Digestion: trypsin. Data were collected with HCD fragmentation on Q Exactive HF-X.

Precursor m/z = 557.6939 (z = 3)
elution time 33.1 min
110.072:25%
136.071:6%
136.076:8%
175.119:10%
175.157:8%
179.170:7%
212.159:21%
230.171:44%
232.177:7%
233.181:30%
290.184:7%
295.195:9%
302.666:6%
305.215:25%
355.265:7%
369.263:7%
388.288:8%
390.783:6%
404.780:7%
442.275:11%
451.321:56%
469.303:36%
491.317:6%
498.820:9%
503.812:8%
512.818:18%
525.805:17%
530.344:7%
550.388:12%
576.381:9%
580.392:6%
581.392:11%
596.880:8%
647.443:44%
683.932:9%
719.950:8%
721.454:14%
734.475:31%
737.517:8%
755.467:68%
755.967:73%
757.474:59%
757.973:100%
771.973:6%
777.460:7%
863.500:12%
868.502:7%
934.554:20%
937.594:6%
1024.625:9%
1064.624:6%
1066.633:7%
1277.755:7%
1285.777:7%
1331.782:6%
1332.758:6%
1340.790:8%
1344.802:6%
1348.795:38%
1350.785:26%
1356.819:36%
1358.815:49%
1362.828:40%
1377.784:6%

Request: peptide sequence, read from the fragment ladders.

Converting the precursor at m/z 557.6939 (3+) to neutral mass gives 1670.060 Da.

y series, C-terminal end first, starting from the mass of water plus a proton (19.018):
y1 451.321: +432.303 = K(+304.21)
y2 550.388: +99.067 = V
y3 647.443: +97.055 = P
y4 734.475: +87.032 = S
y6 934.554: +200.079 = possibly A + E, or C + P
Last y -> MH+ (whole peptide): 736.51 = K(+304.21) with the terminal +304.21

The b-ion series, read from the N-terminus, with a start of 1.007 (one proton):
b1 737.517: +736.510 = K(+304.21) with the terminal +304.21
b3 937.594: +200.077 = possibly A + E, or C + P
b4 1024.625: +87.031 = S
Last b -> MH+ - H2O (whole peptide): 628.43 = a gap that this step does not resolve

What the steps support is [TMTpro]-K[TMTpro][gap 200.077]SPVK[TMTpro]; they leave the rest open.

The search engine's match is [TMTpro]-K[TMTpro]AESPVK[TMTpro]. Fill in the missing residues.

AE accounts for the 200.077 gap (calc. 200.080).
Peptide mass: 1670.055 Da (calculated).

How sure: 99%
Peaks accounted for:
| m/z | ion |
|---|---|
| 305.22 | cleaved tag |
| 369.26 | b1++ |
| 404.78 | b2++ |
| 451.32 | y1+ |
| 469.30 | b3++ |
| 503.81 | b4-H2O++ |
| 512.82 | b4++ |
| 550.39 | y2+ |
| 647.44 | y3+ |
| 734.48 | y4+ |
| 737.52 | b1+ |
| 934.55 | y6+ |
| 937.59 | b3+ |
| 1024.63 | b4+ |